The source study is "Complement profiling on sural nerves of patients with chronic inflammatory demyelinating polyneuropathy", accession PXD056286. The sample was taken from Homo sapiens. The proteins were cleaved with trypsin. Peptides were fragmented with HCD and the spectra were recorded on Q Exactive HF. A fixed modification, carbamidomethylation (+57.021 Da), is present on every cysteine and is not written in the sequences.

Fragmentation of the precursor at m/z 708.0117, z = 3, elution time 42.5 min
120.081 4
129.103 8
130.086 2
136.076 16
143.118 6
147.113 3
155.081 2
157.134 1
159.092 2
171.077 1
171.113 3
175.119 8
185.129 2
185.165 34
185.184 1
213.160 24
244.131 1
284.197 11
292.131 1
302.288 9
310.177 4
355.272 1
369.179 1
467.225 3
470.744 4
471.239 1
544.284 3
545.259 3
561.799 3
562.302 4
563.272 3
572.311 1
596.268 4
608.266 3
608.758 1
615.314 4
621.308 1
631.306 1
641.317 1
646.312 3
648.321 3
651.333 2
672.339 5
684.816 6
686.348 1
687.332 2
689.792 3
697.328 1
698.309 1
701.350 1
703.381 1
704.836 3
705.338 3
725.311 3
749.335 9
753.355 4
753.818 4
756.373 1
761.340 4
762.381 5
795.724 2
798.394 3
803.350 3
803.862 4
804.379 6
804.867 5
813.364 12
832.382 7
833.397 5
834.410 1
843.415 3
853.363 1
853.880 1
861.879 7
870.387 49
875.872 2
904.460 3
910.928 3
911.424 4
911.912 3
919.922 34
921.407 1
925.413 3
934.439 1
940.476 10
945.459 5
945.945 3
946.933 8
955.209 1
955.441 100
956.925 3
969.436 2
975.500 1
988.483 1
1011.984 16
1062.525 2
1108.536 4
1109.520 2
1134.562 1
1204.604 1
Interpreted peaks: y1 (175.12), y3 (467.23), y4 (596.27), y5 (725.31), y7 (969.44), y8²⁺ (563.27), y10²⁺ (684.82), y11²⁺ (749.34), y12²⁺ (813.36), y13²⁺ (870.39), y14²⁺ (919.92), y15²⁺ (955.44), y16²⁺ (1011.98), b2 (213.16), b3 (284.20), y13-NH3²⁺ (861.88), y15-NH3²⁺ (946.93), a2 (185.17), internal-AV-CO (143.12), internal-LA-CO (157.13), internal-AV (171.11), internal-LA (185.13), Imm-Y (136.08)
Suggested sequence: VLAVNQENERLMEEYER, probability 99%
Elemental formula: C89H144N26O32S; Monoisotopic mass: 2121.0161 Da; Bond coverage: 13 of 16; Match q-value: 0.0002; Protein match: Alpha-actinin-2 (ACTN2, P35609); Position in protein: 272-288; Precursor neutral mass: 2121.013 Da